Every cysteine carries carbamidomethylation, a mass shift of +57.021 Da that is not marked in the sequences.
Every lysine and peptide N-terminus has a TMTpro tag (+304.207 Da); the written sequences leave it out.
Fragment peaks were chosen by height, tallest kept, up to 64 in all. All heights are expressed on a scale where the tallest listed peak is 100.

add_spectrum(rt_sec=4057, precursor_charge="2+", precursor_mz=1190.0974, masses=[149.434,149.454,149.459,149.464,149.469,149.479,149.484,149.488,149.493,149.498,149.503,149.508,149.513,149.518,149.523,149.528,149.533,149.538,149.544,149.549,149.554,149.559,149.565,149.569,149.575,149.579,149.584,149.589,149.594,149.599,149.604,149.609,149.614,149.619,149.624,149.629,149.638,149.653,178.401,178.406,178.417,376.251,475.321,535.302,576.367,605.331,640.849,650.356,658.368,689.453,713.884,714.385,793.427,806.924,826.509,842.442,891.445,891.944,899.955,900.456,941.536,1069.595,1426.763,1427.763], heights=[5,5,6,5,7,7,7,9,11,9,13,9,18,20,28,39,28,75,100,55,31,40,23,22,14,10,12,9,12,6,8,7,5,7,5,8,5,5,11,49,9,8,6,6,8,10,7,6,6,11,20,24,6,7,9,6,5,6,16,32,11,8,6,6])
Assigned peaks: 900.46 (b14^2 M+1); 714.39 (b11^2 M+1); 713.88 (b11^2); 899.96 (b14^2); 941.54 (b6); 689.45 (b4); 605.33 (b9-H2O^2); 826.51 (b5); 1069.60 (b7); 576.37 (b3); 376.25 (b1); 640.85 (b10-H2O^2); 806.92 (b12^2); 1427.76 (b11 M+1); 475.32 (b2); 891.94 (b14-NH3^2 M+1); 842.44 (b13^2); 1426.76 (b11); 891.45 (b14-NH3^2)
Best match: AVTLHDQGTAQWADLSSQF
Assignment confidence: highly likely
Mods: only the fixed ones
Molecular formula: C99[13C]7H160N26[15N]2O34
Calculated monoisotopic mass: 2378.1827 Da
Mass error: -1.0 ppm
Matched intensity: 21%
Backbone bonds with an ion: 11 of 18
Protein: Ubiquitin-like modifier-activating enzyme 1 (UBA1, P22314)
Residues: 98-116
Organism: Homo sapiens
Observed mass: 2378.180 Da
Termini: one end was not made by the enzyme
Stretches of unproven order: G8-Q11, L15-F19

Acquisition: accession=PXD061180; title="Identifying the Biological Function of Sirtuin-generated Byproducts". The origin of the sample is Homo sapiens. The sample: strain: HCT116; material: cell lysate; extract: soluble fraction after 48-58 °C heat gradient; multiplexed treatments: water control, O-acetyl-ADP-ribose, ADP-ribose, nicotinamide, NAD, AMP (1 mM each). The protein sample was treated with trypsin for digestion. Run on Orbitrap Fusion Lumos, fragmented with HCD.